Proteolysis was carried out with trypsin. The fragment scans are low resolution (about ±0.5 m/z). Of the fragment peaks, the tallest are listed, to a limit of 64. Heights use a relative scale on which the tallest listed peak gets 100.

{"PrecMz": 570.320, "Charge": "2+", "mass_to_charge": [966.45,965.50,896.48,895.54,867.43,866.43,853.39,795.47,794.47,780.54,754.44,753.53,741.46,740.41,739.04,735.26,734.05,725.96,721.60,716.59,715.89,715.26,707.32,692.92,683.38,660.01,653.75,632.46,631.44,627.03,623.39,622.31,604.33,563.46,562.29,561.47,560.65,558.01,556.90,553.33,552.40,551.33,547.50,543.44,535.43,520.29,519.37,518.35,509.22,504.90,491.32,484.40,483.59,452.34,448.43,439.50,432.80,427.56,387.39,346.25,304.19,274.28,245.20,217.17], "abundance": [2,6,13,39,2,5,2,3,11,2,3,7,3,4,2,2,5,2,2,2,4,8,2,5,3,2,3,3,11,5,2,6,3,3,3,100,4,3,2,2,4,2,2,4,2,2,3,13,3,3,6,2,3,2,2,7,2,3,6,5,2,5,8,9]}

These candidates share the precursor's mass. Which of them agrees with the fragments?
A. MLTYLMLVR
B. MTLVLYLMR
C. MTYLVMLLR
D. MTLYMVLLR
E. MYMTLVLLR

Choice A, MLTYLMLVR. Count of matched b and y ions: 15 for A, 6 for B, 5 for C, 7 for D and 3 for E.

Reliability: 99%
Fragment assignments: 217.17 -> a2; 245.20 -> b2; 274.28 -> y2; 346.25 -> b3; 387.39 -> y3; 491.32 -> b4-H2O; 509.22 -> b4; 518.35 -> y4; 519.37 -> y4 13C; 561.47 -> prec-H2O²⁺; 604.33 -> b5-H2O; 622.31 -> b5; 623.39 -> b5 13C; 631.44 -> y5; 632.46 -> y5 13C; 753.53 -> b6; 754.44 -> b6 13C; 794.47 -> y6; 795.47 -> y6 13C; 866.43 -> b7; 867.43 -> b7 13C; 895.54 -> y7; 896.48 -> y7 13C; 965.50 -> b8; 966.45 -> b8 13C